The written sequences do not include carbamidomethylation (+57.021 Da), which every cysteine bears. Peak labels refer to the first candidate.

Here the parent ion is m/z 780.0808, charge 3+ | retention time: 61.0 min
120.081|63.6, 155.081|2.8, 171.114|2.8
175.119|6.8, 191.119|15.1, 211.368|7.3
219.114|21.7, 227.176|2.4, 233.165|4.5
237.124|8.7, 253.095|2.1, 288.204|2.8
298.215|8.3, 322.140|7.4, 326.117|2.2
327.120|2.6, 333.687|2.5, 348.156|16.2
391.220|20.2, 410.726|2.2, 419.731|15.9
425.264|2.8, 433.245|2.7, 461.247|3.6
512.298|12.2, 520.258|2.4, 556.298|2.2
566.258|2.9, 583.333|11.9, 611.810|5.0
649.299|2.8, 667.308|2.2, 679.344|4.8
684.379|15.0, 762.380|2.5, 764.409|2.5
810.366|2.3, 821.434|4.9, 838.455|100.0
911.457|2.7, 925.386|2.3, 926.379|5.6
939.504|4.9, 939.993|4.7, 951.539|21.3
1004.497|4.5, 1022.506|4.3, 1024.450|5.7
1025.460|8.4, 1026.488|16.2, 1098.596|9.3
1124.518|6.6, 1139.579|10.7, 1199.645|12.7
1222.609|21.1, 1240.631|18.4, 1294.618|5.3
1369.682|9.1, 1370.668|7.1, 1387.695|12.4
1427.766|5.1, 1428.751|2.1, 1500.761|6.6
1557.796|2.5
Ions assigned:
- imm(F), 120.081
- GP internal, 155.081
- IG internal, 171.114
- y1, 175.119
- a2, 191.119
- b2, 219.114
- IL internal, 227.176
- HD internal, 253.095
- y2, 288.204
- y6-18^2, 333.687
- b3, 348.156
- y7^2, 391.220
- y8-18^2, 410.726
- y8^2, 419.731
- y3, 425.264
- a4, 433.245
- b4, 461.247
- y4, 512.298
- y5, 583.333
- b11-18^2, 611.810
- y6, 684.379
- y7-17, 764.409
- y8-17, 821.434
- y8, 838.455
- b8, 911.457
- y17^2, 939.504
- y9, 951.539
- b9, 1026.488
- y10, 1098.596
- b10, 1139.579
- y11, 1199.645
- b11-18, 1222.609
- b11, 1240.631
- b12-18, 1369.682
- b12, 1387.695
- y13, 1427.766
- b13, 1500.761
- b14, 1557.796
Match: FAEILEAHDITFIGPTASHIR, probability 99%
Modified residues: none
Elemental formula: C107H164N28O31
Calculated monoisotopic mass: 2337.2117 Da
Share of listed intensity explained: 80%
Source protein: Biotin carboxylase (accC, Q57DK3)
Location: 91-111
Taxon: Brucella abortus
Order taken from the database: F1-A2, L5-H8

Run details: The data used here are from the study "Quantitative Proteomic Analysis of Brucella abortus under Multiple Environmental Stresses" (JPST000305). The sample is from Brucella abortus. Sample conditions: strain: 104-M; material: cells. The digest was prepared with trypsin. Instrument: Q Exactive.